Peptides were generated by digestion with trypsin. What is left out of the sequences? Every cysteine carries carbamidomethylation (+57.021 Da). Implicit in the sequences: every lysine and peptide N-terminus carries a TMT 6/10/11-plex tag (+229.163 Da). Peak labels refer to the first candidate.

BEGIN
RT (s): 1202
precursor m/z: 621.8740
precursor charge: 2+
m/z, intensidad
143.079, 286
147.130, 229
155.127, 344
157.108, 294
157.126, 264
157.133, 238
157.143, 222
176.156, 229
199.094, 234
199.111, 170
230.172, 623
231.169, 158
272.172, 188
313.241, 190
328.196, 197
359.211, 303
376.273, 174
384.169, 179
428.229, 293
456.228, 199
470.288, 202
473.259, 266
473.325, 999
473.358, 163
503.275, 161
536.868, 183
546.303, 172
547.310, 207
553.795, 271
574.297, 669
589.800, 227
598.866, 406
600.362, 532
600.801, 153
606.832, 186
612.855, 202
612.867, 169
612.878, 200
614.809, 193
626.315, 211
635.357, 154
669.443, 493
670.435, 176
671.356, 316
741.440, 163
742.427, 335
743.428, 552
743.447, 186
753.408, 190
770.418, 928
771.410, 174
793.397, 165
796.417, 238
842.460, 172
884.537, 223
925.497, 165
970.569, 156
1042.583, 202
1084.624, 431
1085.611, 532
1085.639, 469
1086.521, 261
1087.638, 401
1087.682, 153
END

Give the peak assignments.
376.273 (y1), 473.325 (y2), 669.443 (y4), 884.537 (y6), 359.211 (b1), 473.259 (b2), 574.297 (b3), 671.356 (b4), 770.418 (b5), 456.228 (b2-NH3), 546.303 (a3), 742.427 (a5), 612.867 (p-H2O++)

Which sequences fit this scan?
1. ENTPVPK 99%

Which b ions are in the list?
b1, b2, b3, b4 and b5.

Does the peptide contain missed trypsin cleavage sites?
None present.

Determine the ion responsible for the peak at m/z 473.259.
It is b2 at m/z 473.259: the first 2 residues (EN), charge 1+.

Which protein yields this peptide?
Uncharacterized protein (HaLaN_31694, A0A6A0AKT6, Haematococcus lacustris), residues 13 to 19.